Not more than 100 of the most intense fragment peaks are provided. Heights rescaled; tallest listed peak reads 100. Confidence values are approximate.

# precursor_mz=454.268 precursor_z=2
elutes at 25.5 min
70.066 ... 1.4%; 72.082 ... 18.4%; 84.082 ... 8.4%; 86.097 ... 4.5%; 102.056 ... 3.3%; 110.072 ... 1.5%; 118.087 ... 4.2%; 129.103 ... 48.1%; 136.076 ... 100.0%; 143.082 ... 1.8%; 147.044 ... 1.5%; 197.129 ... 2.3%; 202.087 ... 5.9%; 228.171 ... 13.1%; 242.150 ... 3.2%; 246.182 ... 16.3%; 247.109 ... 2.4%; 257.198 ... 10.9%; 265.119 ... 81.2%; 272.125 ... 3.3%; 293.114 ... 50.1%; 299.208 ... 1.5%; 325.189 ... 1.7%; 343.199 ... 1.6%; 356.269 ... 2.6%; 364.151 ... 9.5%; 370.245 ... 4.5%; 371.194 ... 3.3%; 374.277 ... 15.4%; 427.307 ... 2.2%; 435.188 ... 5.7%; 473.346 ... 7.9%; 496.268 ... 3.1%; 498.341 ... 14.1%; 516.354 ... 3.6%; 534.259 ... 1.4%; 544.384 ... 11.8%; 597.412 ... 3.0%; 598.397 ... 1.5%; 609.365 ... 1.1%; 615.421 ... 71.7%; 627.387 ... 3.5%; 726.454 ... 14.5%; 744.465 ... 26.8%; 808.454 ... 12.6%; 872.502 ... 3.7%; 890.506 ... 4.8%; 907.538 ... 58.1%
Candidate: YEAAVKKV
Confidence in the match: high, 99%
Mods: none; Calculated monoisotopic mass: 906.5175 Da; Share of listed intensity explained: 73%; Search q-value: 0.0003; Neutral mass: 906.521 Da
What each peak is: [(118.09, "y1"), (246.18, "y2"), (374.28, "y3"), (473.35, "y4"), (544.38, "y5"), (615.42, "y6"), (744.47, "y7"), (293.11, "b2"), (364.15, "b3"), (435.19, "b4"), (534.26, "b5"), (228.17, "y2-H2O"), (356.27, "y3-H2O"), (598.40, "y6-NH3"), (726.45, "y7-H2O"), (265.12, "a2"), (143.08, "internal-AA"), (242.15, "internal-AAV"), (257.20, "internal-KK"), (272.13, "internal-EAA"), (299.21, "internal-AVK"), (370.25, "internal-AAVK"), (371.19, "internal-EAAV"), (427.31, "internal-AVKK"), (72.08, "V immonium"), (84.08, "K-NH3 immonium"), (102.06, "E immonium"), (136.08, "Y immonium")]

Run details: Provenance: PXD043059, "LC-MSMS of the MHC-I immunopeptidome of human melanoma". Sample origin: Homo sapiens. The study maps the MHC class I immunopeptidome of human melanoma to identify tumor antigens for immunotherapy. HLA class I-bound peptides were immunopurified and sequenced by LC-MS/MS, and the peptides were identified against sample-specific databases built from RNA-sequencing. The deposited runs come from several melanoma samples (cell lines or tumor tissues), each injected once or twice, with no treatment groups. Sample conditions: extract: MHC class I immunoprecipitated peptides. Proteolytic digestion was not part of the sample preparation. Analysis was carried out on orbitrap.